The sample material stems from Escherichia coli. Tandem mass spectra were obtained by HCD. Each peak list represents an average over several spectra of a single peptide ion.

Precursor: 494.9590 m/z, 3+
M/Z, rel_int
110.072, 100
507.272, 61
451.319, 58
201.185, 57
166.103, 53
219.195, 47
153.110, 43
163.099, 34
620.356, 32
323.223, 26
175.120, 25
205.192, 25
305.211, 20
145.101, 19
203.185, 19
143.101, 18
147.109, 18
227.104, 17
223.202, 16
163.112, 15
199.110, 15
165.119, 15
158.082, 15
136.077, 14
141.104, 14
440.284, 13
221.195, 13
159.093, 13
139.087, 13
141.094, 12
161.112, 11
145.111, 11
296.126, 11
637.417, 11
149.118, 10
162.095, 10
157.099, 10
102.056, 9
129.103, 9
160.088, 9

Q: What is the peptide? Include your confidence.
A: [iTRAQ8plex]-SDLPESVK[iTRAQ8plex] 99%

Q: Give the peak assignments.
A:
- 451.319: y1 +K[iTRAQ8plex]
- 637.417: y3 +SV
- 507.272: b2 +[iTRAQ8plex]-SD
- 620.356: b3 +L
- 102.056: imm E
- 305.211: tag ion